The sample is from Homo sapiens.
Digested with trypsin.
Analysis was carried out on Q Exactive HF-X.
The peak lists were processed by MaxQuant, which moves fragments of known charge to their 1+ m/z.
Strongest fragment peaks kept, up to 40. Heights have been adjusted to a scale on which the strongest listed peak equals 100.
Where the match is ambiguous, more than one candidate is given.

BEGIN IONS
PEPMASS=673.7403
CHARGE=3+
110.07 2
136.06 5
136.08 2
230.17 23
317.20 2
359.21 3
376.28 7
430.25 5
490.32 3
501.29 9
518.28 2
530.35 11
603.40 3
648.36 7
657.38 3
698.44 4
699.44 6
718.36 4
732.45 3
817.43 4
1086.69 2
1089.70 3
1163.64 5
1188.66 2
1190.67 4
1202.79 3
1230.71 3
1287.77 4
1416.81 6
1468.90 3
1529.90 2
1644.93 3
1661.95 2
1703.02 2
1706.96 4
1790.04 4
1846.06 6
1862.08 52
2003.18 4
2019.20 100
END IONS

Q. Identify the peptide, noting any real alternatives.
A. [TMT6plex]-SSNAEVIK[TMT6plex]ELNK[TMT6plex]
Estimated confidence: near certain

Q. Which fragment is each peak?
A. y1 = 376.28; y2 = 490.32; y3 = 603.40; y4 = 732.45; y5 = 1089.70; y6 = 1202.79; y11 = 1703.02; b1 = 317.20; b3 = 518.28; b5 = 718.36; b6 = 817.43; b8 = 1287.77; b9 = 1416.81; b10 = 1529.90; precursor = 2019.20; cleaved tag = 230.17

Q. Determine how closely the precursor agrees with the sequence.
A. The calculated value is m/z 673.7400, and the resulting error is +0.5 ppm.

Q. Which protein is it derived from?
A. Leucine-rich repeat protein SHOC-2 (SHOC2, Q9UQ13), residues 85 to 96.

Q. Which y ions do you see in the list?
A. y1, y2, y3, y4, y5, y6 and y11.

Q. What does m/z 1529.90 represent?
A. m/z 1529.90: b10, the first 10 residues (SSNAEVIKEL), charge 1+.